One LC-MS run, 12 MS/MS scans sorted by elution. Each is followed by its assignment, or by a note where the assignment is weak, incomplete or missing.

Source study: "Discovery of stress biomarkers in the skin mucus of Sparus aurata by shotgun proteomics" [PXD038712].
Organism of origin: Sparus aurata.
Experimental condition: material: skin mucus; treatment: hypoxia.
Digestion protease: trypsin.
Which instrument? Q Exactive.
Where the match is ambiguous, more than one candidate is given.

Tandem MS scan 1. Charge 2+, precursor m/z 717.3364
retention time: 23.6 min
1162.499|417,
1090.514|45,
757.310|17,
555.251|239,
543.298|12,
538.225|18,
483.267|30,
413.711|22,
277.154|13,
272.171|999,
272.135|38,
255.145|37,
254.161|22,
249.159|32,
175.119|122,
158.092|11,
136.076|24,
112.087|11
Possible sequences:
1) YIESDPADRDPR | high
Elemental formula: C60H92N18O23
Calculated monoisotopic mass: 1432.6583 Da
Precursor error: -0.0 ppm
Cleavages seen: 5 of 11
What each peak is:
mz,ion
175.119,y1
272.171,y2
543.298,y4
413.711,y7++
277.154,b2
1162.499,b10
158.092,y1-NH3
254.161,y2-H2O
255.145,y2-NH3
249.159,a2
272.135,int. DR
555.251,int. PADRD
112.087,immonium R-NH3
136.076,immonium Y

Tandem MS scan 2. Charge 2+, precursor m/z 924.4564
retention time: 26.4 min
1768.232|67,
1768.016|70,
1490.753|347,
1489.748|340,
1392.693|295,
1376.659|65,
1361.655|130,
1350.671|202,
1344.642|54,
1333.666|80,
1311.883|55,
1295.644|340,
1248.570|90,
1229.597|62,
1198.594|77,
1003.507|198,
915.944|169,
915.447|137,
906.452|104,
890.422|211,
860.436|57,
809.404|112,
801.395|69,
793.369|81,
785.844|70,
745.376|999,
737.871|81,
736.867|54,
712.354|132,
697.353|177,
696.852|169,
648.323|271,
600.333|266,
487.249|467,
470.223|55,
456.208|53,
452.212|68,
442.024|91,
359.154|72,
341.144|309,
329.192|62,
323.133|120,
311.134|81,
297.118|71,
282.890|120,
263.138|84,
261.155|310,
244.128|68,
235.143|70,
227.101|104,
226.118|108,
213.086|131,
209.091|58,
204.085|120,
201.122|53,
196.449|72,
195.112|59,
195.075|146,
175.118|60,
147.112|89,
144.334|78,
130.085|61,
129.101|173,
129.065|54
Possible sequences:
1) ETQPPPPKEEDLPENK | very high
Elemental formula: C80H126N20O30
Calculated monoisotopic mass: 1846.8949 Da
Precursor error: +1.8 ppm
Cleavages seen: 9 of 15
What each peak is:
mz,ion
147.112,y1
261.155,y2
487.249,y4
600.333,y5
1198.594,y10
1295.644,y11
648.323,y11++
1392.693,y12
696.852,y12++
1489.748,y13
745.376,y13++
809.404,y14++
359.154,b3
456.208,b4
1248.570,b11
1361.655,b12
129.101,y1-H2O
130.085,y1-NH3
244.128,y2-NH3
470.223,y4-NH3
697.353,y6-H2O
736.867,y13-NH3++
213.086,b2-H2O
341.144,b3-H2O
1333.666,a12
915.447,precursor-H2O++
915.944,precursor-NH3++
195.112,int. PP
209.091,int. PE-H2O
226.118,int. QP
227.101,int. PE
712.354,int. PKEEDL
1490.753,y13 isotope

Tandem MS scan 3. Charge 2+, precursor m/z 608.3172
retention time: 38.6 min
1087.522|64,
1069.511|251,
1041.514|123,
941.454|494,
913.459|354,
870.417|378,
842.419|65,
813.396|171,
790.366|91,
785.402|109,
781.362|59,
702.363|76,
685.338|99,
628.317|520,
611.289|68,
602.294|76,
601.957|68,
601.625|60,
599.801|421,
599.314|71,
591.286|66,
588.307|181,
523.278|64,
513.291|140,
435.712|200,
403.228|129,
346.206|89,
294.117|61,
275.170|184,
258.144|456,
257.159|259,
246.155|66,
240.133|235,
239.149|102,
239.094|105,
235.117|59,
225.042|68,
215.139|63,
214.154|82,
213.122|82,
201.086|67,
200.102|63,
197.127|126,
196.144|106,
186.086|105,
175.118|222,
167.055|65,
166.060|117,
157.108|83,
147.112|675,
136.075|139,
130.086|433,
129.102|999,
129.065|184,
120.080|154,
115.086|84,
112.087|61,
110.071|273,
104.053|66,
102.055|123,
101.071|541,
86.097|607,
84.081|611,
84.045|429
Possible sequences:
1) RGWLDGQGAQK | very high
Elemental formula: C52H82N18O16
Calculated monoisotopic mass: 1214.6156 Da
Precursor error: +3.5 ppm
Cleavages seen: 7 of 10
What each peak is:
mz,ion
147.112,y1
275.170,y2
346.206,y3
403.228,y4
588.307,y6
513.291,b4
628.317,b5
685.338,b6
813.396,b7
870.417,b8
435.712,b8++
941.454,b9
1069.511,b10
129.102,y1-H2O
130.086,y1-NH3
257.159,y2-H2O
258.144,y2-NH3
1041.514,y10-H2O
611.289,b5-NH3
785.402,a7
842.419,a8
913.459,a9
599.801,precursor-NH3++
129.065,int. GA
186.086,int. GQ
200.102,int. AQ
84.045,immonium Q-NH3
84.081,immonium K-NH3
86.097,immonium L/I
101.071,immonium Q
112.087,immonium R-NH3

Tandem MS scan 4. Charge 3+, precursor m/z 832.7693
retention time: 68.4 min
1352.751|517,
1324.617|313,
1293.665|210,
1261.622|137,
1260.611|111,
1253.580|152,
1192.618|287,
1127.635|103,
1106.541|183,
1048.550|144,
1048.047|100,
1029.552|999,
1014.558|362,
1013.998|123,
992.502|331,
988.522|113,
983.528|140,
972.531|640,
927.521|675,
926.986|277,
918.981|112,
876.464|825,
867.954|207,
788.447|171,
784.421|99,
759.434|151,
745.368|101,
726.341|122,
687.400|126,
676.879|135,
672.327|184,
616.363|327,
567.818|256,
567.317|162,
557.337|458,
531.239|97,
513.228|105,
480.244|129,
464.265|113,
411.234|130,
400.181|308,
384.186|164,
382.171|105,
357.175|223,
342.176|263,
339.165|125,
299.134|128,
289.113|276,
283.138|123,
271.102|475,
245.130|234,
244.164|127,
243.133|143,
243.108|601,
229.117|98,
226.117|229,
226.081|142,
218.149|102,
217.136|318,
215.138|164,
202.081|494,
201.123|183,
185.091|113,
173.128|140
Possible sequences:
1) SNSLELTPSNTPQLSPATTPANKK | very high
Elemental formula: C106H178N30O39
Calculated monoisotopic mass: 2495.2867 Da
Precursor error: -0.3 ppm
Cleavages seen: 13 of 23
What each peak is:
mz,ion
557.337,y5
759.434,y7
927.521,y9
464.265,y9++
1014.558,y10
1127.635,y11
1352.751,y13
676.879,y13++
784.421,y15++
876.464,y17++
926.986,y18++
983.528,y19++
1048.047,y20++
202.081,b2
289.113,b3
531.239,b5
745.368,b7
867.954,y17-NH3++
271.102,b3-H2O
384.186,b4-H2O
513.228,b5-H2O
283.138,int. PAN
299.134,int. PSN
357.175,int. SPAT
400.181,int. TPSN
411.234,int. PANK
1048.550,y20++ isotope

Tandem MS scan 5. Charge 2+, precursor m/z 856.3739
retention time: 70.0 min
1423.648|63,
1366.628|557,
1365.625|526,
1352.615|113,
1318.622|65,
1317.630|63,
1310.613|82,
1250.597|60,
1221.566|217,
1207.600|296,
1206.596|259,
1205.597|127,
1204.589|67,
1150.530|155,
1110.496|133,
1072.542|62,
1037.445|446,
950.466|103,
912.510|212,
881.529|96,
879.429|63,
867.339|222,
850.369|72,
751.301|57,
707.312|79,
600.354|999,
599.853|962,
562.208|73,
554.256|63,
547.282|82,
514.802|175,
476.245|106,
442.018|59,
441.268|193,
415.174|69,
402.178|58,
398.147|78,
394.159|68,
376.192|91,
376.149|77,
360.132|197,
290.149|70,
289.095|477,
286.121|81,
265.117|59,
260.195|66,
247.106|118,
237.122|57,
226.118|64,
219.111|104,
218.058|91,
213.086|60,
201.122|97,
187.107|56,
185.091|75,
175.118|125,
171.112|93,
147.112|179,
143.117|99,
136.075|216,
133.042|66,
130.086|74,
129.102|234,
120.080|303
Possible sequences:
1) C[Carbamidomethyl]GAAMALGIC[Carbamidomethyl]C[Carbamidomethyl]AGTGNK | very high
Elemental formula: C66H114N22O23S4
Calculated monoisotopic mass: 1710.7310 Da
Precursor error: +1.3 ppm
Cleavages seen: 11 of 16
What each peak is:
mz,ion
147.112,y1
476.245,y5
547.282,y6
707.312,y7
867.339,y8
1037.445,y10
1150.530,y11
1221.566,y12
1352.615,y13
1423.648,y14
218.058,b2
289.095,b3
360.132,b4
562.208,b6
129.102,y1-H2O
130.086,y1-NH3
133.042,a1
Likely interfering peptide: YTEMNC[Carbamidomethyl]PDNNLVIK (2+), giving y2 260.195, b2 265.117, b3 394.159, y8 912.510, y9 1072.542, y11 1317.630

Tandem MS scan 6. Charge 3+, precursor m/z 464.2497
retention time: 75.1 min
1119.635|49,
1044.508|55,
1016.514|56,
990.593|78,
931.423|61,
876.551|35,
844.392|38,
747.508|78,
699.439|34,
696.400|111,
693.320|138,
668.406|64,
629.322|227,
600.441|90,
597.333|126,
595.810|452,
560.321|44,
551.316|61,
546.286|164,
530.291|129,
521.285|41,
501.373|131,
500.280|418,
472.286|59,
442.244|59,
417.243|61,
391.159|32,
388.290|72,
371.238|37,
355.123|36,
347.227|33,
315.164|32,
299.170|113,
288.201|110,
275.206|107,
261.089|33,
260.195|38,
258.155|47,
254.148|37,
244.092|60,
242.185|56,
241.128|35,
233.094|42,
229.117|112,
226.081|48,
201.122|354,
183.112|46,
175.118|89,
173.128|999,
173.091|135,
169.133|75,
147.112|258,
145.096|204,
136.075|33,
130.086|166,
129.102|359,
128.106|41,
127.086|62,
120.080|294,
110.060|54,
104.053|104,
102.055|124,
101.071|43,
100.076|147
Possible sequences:
1) SLMEQLRGESLK | high
Elemental formula: C58H103N17O20S
Calculated monoisotopic mass: 1389.7286 Da
Precursor error: -1.0 ppm
Cleavages seen: 5 of 11
What each peak is:
mz,ion
147.112,y1
260.195,y2
347.227,y3
530.291,y9++
595.810,y10++
201.122,b2
1044.508,b9
129.102,y1-H2O
130.086,y1-NH3
242.185,y2-H2O
521.285,y9-H2O++
183.112,b2-H2O
173.128,a2
1016.514,a9
101.071,immonium Q
102.055,immonium E
104.053,immonium M
Likely interfering peptide: ATVENEFVLLKK (3+), giving b2 173.091, y2 275.206, y3 388.290, y4 501.373, y5 600.441, y6 747.508, y7 876.551, y8 990.593, y9 1119.635

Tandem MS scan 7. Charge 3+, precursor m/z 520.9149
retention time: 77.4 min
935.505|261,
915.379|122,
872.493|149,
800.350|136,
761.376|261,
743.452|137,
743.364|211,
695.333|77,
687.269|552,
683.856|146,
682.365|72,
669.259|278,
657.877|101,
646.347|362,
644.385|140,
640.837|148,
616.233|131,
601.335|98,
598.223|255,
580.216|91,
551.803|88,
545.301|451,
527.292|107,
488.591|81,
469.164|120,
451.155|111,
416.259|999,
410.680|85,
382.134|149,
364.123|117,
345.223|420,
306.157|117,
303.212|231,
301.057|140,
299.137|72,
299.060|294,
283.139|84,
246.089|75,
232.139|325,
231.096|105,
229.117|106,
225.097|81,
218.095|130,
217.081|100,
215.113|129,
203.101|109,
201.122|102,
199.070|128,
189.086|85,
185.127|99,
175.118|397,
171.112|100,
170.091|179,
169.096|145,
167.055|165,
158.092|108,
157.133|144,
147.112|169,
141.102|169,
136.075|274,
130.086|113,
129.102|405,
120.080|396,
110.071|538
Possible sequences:
1) EDHSFALDTEALGR | very high
Elemental formula: C66H101N19O25
Calculated monoisotopic mass: 1559.7216 Da
Precursor error: +0.8 ppm
Cleavages seen: 11 of 13
What each peak is:
mz,ion
175.118,y1
232.139,y2
345.223,y3
416.259,y4
545.301,y5
646.347,y6
761.376,y7
382.134,b3
469.164,b4
616.233,b5
687.269,b6
800.350,b7
915.379,b8
158.092,y1-NH3
215.113,y2-NH3
527.292,y5-H2O
743.364,y7-H2O
364.123,b3-H2O
451.155,b4-H2O
598.223,b5-H2O
669.259,b6-H2O
217.081,a2
157.133,int. AL-CO
171.112,int. LG
185.127,int. AL
201.122,int. LD-CO
203.101,int. TE-CO
225.097,int. HS
229.117,int. LD
231.096,int. TE
110.071,immonium H
120.080,immonium F

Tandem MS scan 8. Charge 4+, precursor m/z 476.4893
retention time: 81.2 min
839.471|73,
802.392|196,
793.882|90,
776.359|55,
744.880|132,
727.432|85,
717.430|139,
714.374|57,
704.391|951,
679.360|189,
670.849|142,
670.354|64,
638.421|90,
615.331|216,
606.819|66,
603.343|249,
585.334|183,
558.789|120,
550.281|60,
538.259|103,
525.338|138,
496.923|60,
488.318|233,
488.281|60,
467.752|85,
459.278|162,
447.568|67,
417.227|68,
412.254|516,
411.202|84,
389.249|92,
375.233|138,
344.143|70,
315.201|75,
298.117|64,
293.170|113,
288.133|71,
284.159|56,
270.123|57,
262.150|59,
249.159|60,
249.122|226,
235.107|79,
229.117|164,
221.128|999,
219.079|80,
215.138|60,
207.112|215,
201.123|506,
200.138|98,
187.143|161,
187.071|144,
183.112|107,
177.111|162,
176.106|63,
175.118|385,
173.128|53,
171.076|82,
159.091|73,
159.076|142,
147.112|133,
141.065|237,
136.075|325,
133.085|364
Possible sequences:
1) ADLDMQLEELERERR | very high
Elemental formula: C77H131N25O29S
Calculated monoisotopic mass: 1901.9265 Da
Precursor error: +0.8 ppm
Cleavages seen: 7 of 14
What each peak is:
mz,ion
175.118,y1
558.789,y8++
615.331,y9++
679.360,y10++
744.880,y11++
496.923,y11+++
802.392,y12++
187.071,b2
550.281,y8-NH3++
606.819,y9-NH3++
670.354,y10-H2O++
670.849,y10-NH3++
793.882,y12-NH3++
159.076,a2

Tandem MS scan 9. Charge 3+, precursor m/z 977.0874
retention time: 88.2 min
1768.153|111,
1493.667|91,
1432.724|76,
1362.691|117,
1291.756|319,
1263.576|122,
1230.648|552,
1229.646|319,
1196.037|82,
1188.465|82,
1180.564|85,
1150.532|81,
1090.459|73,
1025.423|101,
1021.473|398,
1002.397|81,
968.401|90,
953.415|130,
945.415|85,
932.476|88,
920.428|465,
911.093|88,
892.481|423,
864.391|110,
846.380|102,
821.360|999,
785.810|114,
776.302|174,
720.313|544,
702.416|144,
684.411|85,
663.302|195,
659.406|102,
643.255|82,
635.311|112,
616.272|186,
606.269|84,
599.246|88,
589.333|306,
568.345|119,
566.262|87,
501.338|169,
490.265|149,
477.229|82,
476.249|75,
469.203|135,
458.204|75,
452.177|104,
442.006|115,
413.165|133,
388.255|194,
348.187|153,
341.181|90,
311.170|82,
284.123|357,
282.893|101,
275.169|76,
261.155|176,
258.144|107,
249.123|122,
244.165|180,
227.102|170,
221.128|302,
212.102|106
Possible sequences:
1) TFPADANFC[Carbamidomethyl]PEGETENQTVTGGEESNK | very high
Elemental formula: C121H181N33O50S
Calculated monoisotopic mass: 2928.2356 Da
Precursor error: +1.6 ppm
Cleavages seen: 13 of 26
What each peak is:
mz,ion
261.155,y2
348.187,y3
477.229,y4
606.269,y5
720.313,y7
821.360,y8
920.428,y9
1021.473,y10
1263.576,y12
1493.667,y14
953.415,y18++
249.123,b2
864.391,b8
566.262,y11-H2O++
846.380,b8-H2O
221.128,a2
258.144,int. VTG
284.123,int. PAD
413.165,int. PEGE
469.203,int. PADAN
616.272,int. PADANF
643.255,int. PEGETE

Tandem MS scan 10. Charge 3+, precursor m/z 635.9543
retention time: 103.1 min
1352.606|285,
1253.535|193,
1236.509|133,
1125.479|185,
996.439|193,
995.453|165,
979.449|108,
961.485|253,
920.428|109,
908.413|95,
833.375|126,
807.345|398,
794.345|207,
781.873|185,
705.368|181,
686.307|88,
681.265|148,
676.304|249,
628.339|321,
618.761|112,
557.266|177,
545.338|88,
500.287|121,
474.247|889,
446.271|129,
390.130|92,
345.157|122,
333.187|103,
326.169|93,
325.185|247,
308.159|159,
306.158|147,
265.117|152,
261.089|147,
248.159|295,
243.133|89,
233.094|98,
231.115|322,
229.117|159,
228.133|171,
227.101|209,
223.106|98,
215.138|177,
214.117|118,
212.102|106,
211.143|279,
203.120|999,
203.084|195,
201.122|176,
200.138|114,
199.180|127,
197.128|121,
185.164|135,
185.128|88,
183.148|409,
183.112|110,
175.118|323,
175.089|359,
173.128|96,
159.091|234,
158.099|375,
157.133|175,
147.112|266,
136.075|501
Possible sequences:
1) AMSDPEVQQIMSDPAMR | high
Elemental formula: C77H128N22O28S3
Calculated monoisotopic mass: 1904.8431 Da
Precursor error: -1.0 ppm
Cleavages seen: 7 of 16
What each peak is:
mz,ion
175.118,y1
306.158,y2
474.247,y4
676.304,y6
807.345,y7
920.428,y8
203.084,b2
175.089,a2
308.159,int. PEV-H2O
326.169,int. PEV
Likely interfering peptide: MVNPIVQEYFEHGDTK (3+), giving y1 147.112, b2 231.115, y2 248.159, b3 345.157, y5 557.266, y6 686.307, y7 833.375, y8 996.439, y9 1125.479, y10 1253.535, y11 1352.606

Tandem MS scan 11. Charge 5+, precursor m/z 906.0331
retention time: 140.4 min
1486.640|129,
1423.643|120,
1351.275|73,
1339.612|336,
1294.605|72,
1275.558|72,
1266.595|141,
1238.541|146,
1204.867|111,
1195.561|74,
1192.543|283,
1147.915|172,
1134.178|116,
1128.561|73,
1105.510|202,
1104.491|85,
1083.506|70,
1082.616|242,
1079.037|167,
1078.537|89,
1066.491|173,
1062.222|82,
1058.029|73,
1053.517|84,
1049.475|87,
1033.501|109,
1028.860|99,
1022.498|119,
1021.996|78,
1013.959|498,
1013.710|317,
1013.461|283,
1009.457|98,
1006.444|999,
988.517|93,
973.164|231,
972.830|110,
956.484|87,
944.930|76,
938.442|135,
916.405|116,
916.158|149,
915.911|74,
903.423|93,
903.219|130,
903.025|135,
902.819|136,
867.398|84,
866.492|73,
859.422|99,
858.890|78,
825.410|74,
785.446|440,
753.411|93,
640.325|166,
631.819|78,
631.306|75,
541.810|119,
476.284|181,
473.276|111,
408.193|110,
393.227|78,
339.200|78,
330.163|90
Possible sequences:
1) KFTVPLQTFC[Carbamidomethyl]SSDLDRPLKVDC[Carbamidomethyl]SDHDSDGSHDLIGSFTTK | low
What each peak is:
mz,ion
640.325,y6
753.411,y7
866.492,y8
631.819,y12++
858.890,y16++
916.405,y17++
476.284,b4

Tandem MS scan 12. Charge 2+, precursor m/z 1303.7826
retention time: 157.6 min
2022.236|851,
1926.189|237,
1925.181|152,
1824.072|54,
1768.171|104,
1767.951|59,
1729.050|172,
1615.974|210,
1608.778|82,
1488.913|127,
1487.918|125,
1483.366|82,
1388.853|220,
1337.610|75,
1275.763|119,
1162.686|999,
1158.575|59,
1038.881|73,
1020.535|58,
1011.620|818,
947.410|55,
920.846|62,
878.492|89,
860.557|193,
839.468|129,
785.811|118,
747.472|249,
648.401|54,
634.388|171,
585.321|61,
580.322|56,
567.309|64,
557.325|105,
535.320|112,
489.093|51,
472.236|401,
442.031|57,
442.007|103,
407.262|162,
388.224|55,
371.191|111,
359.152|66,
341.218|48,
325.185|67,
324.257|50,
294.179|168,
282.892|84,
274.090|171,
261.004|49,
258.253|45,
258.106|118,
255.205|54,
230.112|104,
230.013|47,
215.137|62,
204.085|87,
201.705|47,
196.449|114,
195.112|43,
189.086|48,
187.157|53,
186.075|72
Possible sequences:
1) ITQELPPVLQVLIPLLQSPLAAPR | high
Elemental formula: C122H208N30O32
Calculated monoisotopic mass: 2605.5571 Da
Precursor error: -2.5 ppm
Cleavages seen: 11 of 23
What each peak is:
mz,ion
839.468,y8
1162.686,y11
1275.763,y12
1388.853,y13
1487.918,y14
1615.974,y15
1729.050,y16
1925.181,y18
2022.236,y19
1011.620,y19++
215.137,b2
472.236,b4
585.321,b5
878.492,b8
325.185,b3-H2O
567.309,b5-H2O
557.325,a5
195.112,int. PP
230.112,int. TQ
258.106,int. QE
294.179,int. PPV
341.218,int. VLQ
359.152,int. TQE
371.191,int. QEL
407.262,int. LPPV
535.320,int. PPVLQ
634.388,int. PPVLQV
1488.913,y14 isotope
1926.189,y18 isotope